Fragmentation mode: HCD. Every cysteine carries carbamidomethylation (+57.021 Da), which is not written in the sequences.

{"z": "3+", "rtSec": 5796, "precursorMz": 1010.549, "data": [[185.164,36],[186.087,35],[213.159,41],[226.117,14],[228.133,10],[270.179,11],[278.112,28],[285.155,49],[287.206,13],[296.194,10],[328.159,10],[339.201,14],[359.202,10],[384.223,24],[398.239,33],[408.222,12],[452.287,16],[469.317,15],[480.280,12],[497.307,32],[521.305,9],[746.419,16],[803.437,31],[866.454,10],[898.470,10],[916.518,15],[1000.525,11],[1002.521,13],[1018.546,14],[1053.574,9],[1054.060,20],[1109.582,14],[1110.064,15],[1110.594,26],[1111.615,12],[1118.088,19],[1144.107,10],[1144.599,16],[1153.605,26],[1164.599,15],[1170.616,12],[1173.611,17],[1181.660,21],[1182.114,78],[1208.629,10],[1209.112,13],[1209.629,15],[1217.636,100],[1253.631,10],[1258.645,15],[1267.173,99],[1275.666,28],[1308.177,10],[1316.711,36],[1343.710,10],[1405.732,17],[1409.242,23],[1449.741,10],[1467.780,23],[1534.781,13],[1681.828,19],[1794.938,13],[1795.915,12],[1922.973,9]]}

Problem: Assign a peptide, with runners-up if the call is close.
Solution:
- LVGQVVAGAQALQLFESHAGHLGPQLFNK [99%]

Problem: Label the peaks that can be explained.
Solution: 1217.636 [y23^2], 1267.173 [y24^2], 1182.114 [y22^2], 285.155 [internal-VGQ], 213.159 [b2], 185.164 [a2], 1316.711 [y25^2], 186.087 [internal-GQ], 398.239 [b4], 497.307 [b5], 803.437 [y7], 1153.605 [y21^2], 1110.594 [y10], 384.223 [internal-VGQV], 1409.242 [y27^2], 1181.660 [y11], 1054.060 [y19^2], 1681.828 [y15], 1118.088 [y20^2], 1405.732 [y13], 1173.611 [y22-NH3^2], 1144.599 [y21-H2O^2], 746.419 [y6], 1258.645 [y24-NH3^2], 1164.599 [y11-NH3], 916.518 [y8], 226.117 [internal-PQ], 339.201 [internal-PQL], 1109.582 [y20-NH3^2], 1018.546 [y18^2], 1209.112 [y23-NH3^2], 1794.938 [y16], 1534.781 [y14], 408.222 [y3], 480.280 [b5-NH3], 270.179 [b3], 1208.629 [y23-H2O^2], 1308.177 [y25-NH3^2], 228.133 [internal-QV], 328.159 [internal-AGAQ], 521.305 [y4], 1922.973 [y17], 1053.574 [y9]